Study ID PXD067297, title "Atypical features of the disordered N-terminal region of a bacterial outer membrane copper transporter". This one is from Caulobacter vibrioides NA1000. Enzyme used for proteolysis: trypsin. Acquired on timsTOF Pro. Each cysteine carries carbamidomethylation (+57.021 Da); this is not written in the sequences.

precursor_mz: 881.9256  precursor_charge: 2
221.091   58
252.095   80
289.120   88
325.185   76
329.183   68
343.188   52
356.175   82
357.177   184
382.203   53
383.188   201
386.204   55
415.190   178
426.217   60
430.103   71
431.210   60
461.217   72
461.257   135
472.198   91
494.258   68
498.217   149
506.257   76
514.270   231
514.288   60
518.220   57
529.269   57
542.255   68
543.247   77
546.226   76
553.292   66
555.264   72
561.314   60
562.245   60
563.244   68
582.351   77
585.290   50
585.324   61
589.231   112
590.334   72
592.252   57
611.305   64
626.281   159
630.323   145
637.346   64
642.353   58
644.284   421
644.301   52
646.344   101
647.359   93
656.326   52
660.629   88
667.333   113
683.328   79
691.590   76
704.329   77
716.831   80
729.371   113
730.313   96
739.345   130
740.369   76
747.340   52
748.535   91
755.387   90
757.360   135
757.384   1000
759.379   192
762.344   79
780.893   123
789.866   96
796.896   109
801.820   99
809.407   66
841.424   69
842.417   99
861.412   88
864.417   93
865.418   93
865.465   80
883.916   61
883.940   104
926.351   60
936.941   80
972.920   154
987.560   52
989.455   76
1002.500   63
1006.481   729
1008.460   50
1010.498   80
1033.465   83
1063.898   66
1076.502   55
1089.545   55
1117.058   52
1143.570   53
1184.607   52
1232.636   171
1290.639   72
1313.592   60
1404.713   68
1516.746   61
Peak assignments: 357.177: int. IQD; 383.188: b4-H2O; 386.204: int. SINA; 415.190: int. NAQT; 529.269: b5; 562.245: y5; 626.281: b6-H2O; 630.323: int. PFSINA; 644.284: b6; 729.371: a7; 757.384: b7; 989.455: y9-NH3; 1006.481: y9
Top hit: DATIQDIPFSINAQTE
Reliability: more likely than not, 65%
Runners-up: none